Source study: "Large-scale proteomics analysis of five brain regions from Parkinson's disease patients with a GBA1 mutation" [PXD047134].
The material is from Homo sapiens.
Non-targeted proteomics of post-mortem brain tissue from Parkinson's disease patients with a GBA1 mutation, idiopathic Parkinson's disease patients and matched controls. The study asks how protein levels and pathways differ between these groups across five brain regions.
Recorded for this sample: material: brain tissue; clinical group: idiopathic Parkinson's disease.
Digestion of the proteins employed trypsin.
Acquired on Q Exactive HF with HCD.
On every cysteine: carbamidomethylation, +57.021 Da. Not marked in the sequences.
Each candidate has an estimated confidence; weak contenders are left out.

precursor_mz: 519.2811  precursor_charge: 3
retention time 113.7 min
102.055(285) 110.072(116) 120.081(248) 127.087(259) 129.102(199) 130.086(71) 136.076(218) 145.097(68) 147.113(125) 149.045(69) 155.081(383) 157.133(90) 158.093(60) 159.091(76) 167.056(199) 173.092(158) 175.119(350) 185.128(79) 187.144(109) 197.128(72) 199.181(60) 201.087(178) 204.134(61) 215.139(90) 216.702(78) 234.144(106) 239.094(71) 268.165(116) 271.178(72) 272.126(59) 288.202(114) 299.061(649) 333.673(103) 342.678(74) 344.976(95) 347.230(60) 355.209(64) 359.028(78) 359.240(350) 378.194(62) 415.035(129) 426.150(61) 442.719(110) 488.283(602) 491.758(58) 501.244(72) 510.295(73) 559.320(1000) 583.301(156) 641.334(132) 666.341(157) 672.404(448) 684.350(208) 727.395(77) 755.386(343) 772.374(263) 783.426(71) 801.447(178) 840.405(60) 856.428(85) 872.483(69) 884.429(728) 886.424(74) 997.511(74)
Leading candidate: TPRPMTAELAEALR (prob. 99%)
Precursor error: +1.7 ppm; Bonds covered: 10 of 13; Protein's organism: Homo sapiens; Order not fixed by the main ion series: T1-R3, P4-M5
Ion assignments:
E immonium 102.055
internal TA-CO 145.097
internal LA-CO 157.133
y1-NH3 158.093
internal TA 173.092
y1 175.119
internal LA 185.128
internal AE 201.087
y2-NH3 271.178
internal AEA 272.126
y2 288.202
b6-H2O 2+ 333.673
b6 2+ 342.678
b3 355.209
y3 359.240
b7 2+ 378.194
b8 2+ 442.719
y4 488.283
y5 559.320
b5 583.301
b6-H2O 666.341
y6 672.404
b6 684.350
a7 727.395
b7 755.386
y7 801.447
y8 872.483
b8 884.429
b9 997.511
Probably co-isolated: GPLMMYISK/2 at m/z 520.27, with y1 147.113, b2 155.081, y2 234.144, b3 268.165, y3 347.230, y4 510.295, y5 641.334, y6 772.374